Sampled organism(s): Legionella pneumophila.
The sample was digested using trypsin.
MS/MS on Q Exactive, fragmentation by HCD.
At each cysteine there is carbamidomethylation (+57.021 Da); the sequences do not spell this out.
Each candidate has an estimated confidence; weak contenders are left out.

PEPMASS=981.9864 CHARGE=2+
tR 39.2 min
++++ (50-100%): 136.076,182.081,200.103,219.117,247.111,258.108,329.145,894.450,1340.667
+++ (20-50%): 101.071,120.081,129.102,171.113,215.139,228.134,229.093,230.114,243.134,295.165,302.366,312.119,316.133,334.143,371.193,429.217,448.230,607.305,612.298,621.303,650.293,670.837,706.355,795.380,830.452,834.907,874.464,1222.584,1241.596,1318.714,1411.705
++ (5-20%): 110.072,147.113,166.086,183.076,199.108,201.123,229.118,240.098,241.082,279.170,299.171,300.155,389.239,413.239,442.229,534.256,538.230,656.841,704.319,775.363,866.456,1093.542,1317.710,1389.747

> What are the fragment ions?
182.081 y1 +Y; 295.165 y2 +L; 247.111 b2 +M(ox)V; 334.143 b3 +S; 795.380 b7; 894.450 b8 +V; 1241.596 b11 +PSY; 621.303 b11^2+; 1340.667 b12 +V; 670.837 b12^2+; 1411.705 b13 +A; 706.355 b13^2+; 834.907 b15^2+ +QE; 534.256 y4-H2O; 316.133 b3-H2O; 429.217 b4-H2O; 830.452 b8-CH4SO; 612.298 b11-H2O^2+; 219.117 a2; 866.456 a8; 171.113 int(VA); 200.103 int(AQ); 201.123 int(SL); 215.139 int(EL-CO); 230.114 int(QE-CO); 240.098 int(QE-H2O); 243.134 int(EL); 258.108 int(QE); 299.171 int(VAQ); 329.145 int(AQE); 371.193 int(QEL); 442.229 int(AQEL); 448.230 int(PNHV); 101.071 imm(Q); 110.072 imm(H); 136.076 imm(Y)

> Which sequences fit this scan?
* M(ox)VSLPNHVPSYVAQELY: secure, 99%